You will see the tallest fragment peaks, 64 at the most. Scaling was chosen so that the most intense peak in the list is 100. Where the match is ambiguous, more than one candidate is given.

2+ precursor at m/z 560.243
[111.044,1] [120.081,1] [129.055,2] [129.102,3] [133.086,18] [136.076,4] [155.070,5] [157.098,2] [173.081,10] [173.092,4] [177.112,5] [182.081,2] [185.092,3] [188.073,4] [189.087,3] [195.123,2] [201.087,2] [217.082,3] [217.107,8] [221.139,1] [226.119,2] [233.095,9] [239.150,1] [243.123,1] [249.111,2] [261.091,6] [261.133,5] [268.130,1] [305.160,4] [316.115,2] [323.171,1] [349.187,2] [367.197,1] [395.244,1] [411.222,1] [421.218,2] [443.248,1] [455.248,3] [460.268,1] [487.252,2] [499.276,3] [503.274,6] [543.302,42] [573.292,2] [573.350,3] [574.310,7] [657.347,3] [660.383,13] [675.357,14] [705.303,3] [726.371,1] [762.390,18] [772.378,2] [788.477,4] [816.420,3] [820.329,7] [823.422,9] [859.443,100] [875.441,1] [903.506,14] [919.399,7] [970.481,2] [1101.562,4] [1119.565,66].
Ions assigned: y1 +Y at 182.081, y5 at 705.303, y6 +D at 820.329, y7 +V at 919.399, b2 +AE at 201.087, a2 at 173.092, imm. Y at 136.076
Ranking:
1) AEVDTYCRY, 0.90
Modifications: none; Formula: C48H70N12O17S; Monoisotopic mass: 1118.4703 Da; Cleavages seen: 4 of 8; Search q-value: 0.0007; Observed mass: 1118.471 Da
Another precursor seems to contribute: SEDKSIRVW (2+, m/z 560.29): b2 at 217.082, y3 at 460.268, y4 at 573.350, y5 at 660.383, y6 at 788.477, b7 at 816.420, y7 at 903.506

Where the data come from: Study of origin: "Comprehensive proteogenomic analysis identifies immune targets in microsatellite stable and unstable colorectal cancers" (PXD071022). The analysed material came from Homo sapiens. The sample: material: primary tumor tissue (colon); clinical group: colorectal signet ring cell carcinoma; extract: HLA class I peptides (W6/32 immunoprecipitation). Digestion protocol: none (no protease). Instrument for these spectra: Orbitrap Ascend.